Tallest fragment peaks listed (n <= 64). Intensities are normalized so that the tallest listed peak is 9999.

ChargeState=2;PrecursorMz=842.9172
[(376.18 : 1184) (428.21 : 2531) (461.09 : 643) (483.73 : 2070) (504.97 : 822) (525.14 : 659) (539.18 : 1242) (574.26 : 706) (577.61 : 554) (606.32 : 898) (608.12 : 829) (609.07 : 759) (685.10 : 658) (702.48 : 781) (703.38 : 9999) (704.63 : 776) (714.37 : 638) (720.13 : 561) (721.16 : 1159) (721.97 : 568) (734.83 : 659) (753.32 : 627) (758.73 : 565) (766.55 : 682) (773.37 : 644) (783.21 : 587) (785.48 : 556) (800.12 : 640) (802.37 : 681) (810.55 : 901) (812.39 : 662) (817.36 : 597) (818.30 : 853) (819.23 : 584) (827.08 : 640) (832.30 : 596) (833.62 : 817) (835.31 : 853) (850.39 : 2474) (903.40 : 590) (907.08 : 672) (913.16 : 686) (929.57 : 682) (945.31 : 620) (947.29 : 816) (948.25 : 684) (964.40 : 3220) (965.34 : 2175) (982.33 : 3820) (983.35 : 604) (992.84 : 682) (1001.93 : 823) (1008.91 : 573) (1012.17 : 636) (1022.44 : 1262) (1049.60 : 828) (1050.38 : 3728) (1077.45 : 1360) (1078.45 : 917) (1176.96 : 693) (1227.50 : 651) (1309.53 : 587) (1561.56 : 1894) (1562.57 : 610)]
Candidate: FDTDELNFPTEK[TMT6plex], secure
PTMs: a TMT 6/10/11-plex tag on K12
Elemental formula: C73[13C]4H114N15[15N]O26
Bond coverage: 6 of 11
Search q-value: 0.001
Source protein: Sodium/potassium-transporting ATPase subunit alpha-2 (ATP1A2, P50993)
Position in protein: 568-579
Assigned peaks: 376.18 -> y1, 461.09 -> b4-H2O, 539.18 -> y7++, 606.32 -> y3, 608.12 -> b5, 703.38 -> y4, 721.16 -> b6, 721.97 -> b6 13C, 817.36 -> b7-H2O, 818.30 -> b7-NH3, 819.23 -> b7-NH3 13C, 832.30 -> y5-H2O, 833.62 -> parent-H2O++, 835.31 -> b7, 850.39 -> y5, 964.40 -> y6, 982.33 -> b8, 983.35 -> b8 13C, 1077.45 -> y7, 1078.45 -> y7 13C, 1309.53 -> b11

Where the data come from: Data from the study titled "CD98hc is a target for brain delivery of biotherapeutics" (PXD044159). The sample analysed here came from Homo sapiens. Proteins were proteolysed with trypsin. These are CID spectra acquired on Orbitrap Fusion. Fragment m/z values are accurate only to about 0.5.